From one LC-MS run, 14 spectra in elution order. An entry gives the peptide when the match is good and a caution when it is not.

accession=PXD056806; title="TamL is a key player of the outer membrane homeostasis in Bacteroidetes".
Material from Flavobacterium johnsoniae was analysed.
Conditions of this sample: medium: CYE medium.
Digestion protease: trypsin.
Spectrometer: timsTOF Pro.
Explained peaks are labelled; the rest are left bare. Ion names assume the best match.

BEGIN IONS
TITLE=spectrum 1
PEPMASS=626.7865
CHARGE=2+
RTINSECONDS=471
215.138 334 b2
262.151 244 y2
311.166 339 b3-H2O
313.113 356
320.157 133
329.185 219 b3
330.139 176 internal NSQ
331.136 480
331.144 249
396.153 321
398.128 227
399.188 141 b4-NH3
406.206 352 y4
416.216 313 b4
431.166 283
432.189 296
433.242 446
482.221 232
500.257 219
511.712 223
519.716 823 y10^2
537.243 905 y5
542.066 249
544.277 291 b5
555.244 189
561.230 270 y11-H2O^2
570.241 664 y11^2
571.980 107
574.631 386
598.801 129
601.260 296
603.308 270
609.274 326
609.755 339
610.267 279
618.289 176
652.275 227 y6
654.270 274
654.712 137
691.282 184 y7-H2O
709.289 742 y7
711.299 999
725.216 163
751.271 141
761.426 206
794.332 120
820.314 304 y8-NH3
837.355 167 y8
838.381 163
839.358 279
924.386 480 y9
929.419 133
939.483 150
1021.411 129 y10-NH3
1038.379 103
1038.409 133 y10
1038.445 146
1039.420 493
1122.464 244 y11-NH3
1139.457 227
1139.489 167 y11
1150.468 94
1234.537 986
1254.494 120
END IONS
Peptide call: ITNSQGDMGSSR
Match confidence: 99%
Calculated monoisotopic mass: 1251.5514 Da; Error: +5.7 ppm; Residues the ladder does not order: G9-S10, S11-R12

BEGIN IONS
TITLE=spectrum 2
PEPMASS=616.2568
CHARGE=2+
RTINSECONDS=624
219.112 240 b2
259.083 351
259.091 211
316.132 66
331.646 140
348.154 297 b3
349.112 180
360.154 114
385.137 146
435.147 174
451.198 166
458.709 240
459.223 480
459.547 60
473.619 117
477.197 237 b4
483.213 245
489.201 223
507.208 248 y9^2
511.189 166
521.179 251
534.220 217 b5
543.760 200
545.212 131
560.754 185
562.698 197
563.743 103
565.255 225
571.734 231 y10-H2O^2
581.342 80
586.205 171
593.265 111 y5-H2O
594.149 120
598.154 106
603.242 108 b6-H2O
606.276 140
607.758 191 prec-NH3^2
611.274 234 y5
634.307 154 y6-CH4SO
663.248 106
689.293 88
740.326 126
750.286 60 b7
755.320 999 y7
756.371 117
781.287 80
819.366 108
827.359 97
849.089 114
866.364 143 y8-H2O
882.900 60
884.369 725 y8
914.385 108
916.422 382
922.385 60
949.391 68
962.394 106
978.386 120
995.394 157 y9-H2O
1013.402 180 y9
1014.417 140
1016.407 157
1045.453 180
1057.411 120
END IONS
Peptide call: AFEEGSETM(ox)SK
Match confidence: 90%
Calculated monoisotopic mass: 1230.5074 Da; Error: -6.8 ppm; Residues the ladder does not order: A1-F2, T8-K11

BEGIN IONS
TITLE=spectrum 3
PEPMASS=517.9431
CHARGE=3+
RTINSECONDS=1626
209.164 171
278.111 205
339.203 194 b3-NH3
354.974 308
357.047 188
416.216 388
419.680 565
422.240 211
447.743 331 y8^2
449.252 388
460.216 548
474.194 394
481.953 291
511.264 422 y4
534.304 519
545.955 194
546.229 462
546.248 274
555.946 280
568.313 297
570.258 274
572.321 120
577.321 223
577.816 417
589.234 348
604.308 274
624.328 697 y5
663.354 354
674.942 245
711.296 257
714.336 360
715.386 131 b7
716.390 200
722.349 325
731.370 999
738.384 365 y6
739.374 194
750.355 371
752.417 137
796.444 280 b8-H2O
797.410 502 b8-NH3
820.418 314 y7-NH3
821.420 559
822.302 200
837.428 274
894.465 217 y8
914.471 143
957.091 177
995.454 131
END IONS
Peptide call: KNITNSGVNLSYNK
Match confidence: 90%
Calculated monoisotopic mass: 1550.8053 Da; Error: +1.4 ppm; From protein: Uncharacterized protein (O30490); Residues the ladder does not order: K1-S6, S11-K14

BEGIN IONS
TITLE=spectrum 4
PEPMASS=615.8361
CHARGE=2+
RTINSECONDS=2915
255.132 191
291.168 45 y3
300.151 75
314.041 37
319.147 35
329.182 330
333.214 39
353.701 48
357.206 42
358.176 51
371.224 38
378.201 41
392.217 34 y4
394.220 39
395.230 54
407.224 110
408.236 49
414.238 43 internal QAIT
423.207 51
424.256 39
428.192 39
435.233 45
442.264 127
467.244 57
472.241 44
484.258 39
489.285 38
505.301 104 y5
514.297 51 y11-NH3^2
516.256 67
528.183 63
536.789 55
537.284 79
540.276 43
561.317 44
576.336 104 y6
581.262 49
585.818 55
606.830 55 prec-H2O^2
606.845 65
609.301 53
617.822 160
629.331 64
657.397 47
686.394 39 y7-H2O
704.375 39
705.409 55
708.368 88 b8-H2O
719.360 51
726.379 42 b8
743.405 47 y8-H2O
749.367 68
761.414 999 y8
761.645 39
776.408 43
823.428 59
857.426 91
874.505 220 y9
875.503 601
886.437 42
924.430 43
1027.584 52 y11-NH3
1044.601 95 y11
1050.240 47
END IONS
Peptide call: GEGLIGQAITSGK
Match confidence: 99%
Calculated monoisotopic mass: 1229.6616 Da; Error: -3.2 ppm; Residues the ladder does not order: G1-E2, G3-L4, G6-Q7, S11-K13

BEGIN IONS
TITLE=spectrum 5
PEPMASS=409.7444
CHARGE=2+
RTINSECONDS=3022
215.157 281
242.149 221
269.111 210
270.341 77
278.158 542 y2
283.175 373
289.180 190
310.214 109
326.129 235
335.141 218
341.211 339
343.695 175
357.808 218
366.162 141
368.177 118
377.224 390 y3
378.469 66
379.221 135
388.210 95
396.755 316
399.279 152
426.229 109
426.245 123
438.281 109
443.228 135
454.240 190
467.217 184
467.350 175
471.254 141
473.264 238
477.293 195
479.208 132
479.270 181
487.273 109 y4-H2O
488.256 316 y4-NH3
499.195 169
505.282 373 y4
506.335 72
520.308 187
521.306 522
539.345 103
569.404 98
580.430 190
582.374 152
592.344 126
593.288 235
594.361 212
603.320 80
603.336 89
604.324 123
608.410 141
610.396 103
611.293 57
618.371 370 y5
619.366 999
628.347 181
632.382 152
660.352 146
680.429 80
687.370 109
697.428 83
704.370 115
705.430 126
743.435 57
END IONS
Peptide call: SLLQVMK
Match confidence: 98%
Calculated monoisotopic mass: 817.4732 Da; Error: +1.3 ppm; From protein: DUF2723 domain-containing protein (SAMN05444388_101302, A0A1M6RAS5); Residues the ladder does not order: S1-L2, M6-K7

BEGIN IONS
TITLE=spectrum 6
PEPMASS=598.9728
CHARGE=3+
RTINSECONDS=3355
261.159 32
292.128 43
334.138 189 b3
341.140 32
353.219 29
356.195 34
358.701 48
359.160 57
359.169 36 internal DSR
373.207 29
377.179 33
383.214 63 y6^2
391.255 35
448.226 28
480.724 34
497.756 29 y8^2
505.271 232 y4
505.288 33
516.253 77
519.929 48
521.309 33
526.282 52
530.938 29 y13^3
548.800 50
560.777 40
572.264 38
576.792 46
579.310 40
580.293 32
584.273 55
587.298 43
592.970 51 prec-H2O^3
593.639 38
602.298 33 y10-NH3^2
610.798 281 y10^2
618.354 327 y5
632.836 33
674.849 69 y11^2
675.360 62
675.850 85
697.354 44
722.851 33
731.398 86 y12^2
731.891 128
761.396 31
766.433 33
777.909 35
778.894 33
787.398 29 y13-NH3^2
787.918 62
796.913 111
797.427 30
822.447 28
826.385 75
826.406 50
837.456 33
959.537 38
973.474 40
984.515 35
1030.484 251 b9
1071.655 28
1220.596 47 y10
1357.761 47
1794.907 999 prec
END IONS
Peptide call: GFELKPENDFLDSRK
Match confidence: 99%
Calculated monoisotopic mass: 1793.8948 Da; Error: +1.0 ppm; From protein: Homogentisate 1,2-dioxygenase (SAMN05444388_10987, A0A1M5S2T9); Residues the ladder does not order: G1-F2, P6-E7, N8-D9, D12-K15

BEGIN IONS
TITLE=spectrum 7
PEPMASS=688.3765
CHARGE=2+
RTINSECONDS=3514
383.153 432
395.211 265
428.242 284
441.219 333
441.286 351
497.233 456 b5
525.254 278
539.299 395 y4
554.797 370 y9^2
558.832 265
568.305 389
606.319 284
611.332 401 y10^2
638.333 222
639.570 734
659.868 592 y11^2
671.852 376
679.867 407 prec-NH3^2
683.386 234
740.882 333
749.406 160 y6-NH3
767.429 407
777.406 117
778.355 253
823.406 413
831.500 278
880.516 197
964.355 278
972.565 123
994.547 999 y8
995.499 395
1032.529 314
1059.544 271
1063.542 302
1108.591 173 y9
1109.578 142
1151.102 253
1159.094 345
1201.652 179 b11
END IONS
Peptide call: GPLNDLNLNHLR
Match confidence: 99%
Calculated monoisotopic mass: 1374.7368 Da; Error: +1.2 ppm; From protein: Translocation and assembly module TamB C-terminal domain-containing protein (Fjoh_4592, A5FB26); Residues the ladder does not order: L6-L8, N9-L11

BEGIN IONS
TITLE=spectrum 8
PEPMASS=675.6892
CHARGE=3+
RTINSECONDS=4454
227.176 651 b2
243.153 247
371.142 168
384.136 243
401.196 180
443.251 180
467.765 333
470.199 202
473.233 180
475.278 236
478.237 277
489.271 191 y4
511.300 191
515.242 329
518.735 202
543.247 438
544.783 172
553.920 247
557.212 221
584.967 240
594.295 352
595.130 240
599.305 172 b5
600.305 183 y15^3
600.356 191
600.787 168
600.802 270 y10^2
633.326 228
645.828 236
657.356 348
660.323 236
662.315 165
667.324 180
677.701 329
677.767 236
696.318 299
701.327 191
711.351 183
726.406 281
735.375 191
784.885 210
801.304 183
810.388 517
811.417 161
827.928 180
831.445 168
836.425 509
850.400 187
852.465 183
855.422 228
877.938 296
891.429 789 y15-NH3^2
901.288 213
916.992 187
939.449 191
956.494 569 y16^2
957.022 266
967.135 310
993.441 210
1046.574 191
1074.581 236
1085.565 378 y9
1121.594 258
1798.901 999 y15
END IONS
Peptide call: LLQEDLLDFKTYGLNDK
Match confidence: 90%
Calculated monoisotopic mass: 2024.0466 Da; Error: -0.4 ppm; From protein: Lipoprotein (SAMN05444388_106112, A0A1M5PZC4); Residues the ladder does not order: Q3-D5, F9-G13, L14-K17

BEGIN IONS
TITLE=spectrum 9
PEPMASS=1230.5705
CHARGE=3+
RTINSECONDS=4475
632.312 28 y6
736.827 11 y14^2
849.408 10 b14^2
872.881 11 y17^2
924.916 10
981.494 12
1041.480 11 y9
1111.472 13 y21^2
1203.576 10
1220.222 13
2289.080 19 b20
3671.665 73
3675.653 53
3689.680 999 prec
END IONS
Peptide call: LNFTFTVQKPEYDNFTGTNADGSTFDFNGNTAR
Match confidence: 60%
Next best: anything else, probability 40%

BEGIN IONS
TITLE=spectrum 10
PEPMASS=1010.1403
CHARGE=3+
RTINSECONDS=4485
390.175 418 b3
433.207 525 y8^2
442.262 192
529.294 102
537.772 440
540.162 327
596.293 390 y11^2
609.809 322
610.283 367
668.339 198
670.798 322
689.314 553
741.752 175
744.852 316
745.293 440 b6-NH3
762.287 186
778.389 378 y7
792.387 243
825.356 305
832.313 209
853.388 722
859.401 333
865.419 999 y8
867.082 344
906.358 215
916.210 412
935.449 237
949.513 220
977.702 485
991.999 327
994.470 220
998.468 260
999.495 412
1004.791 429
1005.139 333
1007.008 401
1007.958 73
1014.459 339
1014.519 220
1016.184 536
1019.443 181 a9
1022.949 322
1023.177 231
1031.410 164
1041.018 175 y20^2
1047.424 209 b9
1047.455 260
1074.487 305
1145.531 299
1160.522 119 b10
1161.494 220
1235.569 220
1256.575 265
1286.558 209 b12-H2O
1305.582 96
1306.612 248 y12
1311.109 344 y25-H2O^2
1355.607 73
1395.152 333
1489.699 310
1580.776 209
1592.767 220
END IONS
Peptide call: NQFQDEDAVIGSAISFDPTQSPYQAGSR
Match confidence: 90%
Calculated monoisotopic mass: 3027.3846 Da; Error: +4.8 ppm; From protein: Iron complex outermembrane recepter protein (SAMN05444388_101540, A0A1M5GRV9); Residues the ladder does not order: N1-F3, Q4-A8, G11-F16, P18-Q20, P22-R28

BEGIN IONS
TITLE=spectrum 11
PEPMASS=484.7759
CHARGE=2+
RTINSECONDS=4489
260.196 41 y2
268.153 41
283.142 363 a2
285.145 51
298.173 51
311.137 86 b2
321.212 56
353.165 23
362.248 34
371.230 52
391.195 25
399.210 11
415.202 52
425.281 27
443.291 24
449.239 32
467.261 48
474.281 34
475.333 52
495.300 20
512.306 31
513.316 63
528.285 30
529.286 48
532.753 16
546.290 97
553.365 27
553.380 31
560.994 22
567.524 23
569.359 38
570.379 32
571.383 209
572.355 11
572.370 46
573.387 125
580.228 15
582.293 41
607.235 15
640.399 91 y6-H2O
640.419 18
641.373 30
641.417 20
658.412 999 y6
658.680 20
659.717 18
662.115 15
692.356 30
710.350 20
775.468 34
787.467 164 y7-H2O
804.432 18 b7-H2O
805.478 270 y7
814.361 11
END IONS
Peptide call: YFGDLLIK
Match confidence: 75%
Next best: anything else, probability 25%

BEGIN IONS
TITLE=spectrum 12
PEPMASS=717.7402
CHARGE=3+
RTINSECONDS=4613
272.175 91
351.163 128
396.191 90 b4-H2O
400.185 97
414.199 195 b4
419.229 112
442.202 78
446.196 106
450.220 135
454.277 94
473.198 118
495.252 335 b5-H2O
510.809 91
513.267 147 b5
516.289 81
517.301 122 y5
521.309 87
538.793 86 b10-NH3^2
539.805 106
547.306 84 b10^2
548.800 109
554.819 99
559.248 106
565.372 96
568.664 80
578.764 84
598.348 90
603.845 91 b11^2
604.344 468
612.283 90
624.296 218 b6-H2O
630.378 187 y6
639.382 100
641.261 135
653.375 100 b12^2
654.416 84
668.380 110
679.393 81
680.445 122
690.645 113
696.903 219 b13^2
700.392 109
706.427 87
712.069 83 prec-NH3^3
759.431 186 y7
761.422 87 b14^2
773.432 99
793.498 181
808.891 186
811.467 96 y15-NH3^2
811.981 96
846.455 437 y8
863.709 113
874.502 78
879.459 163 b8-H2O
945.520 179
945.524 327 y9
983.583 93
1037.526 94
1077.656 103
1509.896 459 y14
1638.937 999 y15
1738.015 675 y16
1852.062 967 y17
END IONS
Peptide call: EGLNVEVRPVIVSELVEAAK
Match confidence: 99%
Calculated monoisotopic mass: 2150.1947 Da; Error: +1.9 ppm; From protein: Branched-chain-amino-acid aminotransferase (Fjoh_4770, A5FAK5); Residues the ladder does not order: E1-L3, V7-V10, V16-K20

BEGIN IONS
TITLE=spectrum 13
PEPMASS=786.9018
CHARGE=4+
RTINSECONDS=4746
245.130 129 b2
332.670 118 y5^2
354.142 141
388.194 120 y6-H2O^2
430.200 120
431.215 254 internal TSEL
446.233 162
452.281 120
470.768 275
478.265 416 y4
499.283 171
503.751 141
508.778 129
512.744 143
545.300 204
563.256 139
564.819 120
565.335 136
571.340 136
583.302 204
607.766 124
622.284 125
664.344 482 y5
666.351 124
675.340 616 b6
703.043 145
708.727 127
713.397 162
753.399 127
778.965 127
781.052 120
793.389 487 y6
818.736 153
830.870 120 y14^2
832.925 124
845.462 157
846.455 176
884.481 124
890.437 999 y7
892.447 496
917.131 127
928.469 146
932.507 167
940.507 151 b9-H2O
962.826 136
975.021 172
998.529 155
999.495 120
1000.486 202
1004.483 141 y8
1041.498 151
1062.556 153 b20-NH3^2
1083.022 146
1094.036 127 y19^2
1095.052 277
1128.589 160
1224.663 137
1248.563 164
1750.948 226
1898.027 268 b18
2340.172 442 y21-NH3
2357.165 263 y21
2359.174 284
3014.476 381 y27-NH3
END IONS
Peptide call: IMTSELLGLGLLDKADVQNENPEWPAYK
Match confidence: 90%
Calculated monoisotopic mass: 3143.5849 Da; Error: -2.2 ppm; From protein: Xaa-Pro aminopeptidase (SAMN05444388_109128, A0A1M5S5B0); Residues the ladder does not order: I1-M2, T3-L6, G8-L9, G10-K14, A15-Q18, N19-E20, P25-K28

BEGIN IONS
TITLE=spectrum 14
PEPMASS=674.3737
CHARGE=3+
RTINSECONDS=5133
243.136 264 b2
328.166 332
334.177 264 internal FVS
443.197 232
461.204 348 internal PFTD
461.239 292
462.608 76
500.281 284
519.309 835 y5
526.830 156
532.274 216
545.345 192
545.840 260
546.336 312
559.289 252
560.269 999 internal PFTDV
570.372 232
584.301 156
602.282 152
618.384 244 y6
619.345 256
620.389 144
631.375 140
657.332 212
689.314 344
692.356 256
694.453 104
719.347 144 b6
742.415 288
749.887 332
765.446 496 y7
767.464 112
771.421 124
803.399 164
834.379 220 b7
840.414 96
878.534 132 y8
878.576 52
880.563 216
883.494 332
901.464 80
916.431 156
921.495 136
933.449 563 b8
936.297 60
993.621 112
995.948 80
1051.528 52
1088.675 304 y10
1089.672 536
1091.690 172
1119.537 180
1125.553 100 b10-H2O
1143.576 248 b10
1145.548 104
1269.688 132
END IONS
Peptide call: ELMPFTDVPILFVSALTK
Match confidence: 90%
Calculated monoisotopic mass: 2020.0955 Da; Error: +1.9 ppm; From protein: GTPase Der (der, A5FIR0); Residues the ladder does not order: E1-L2, M3-T6, P9-I10, S14-K18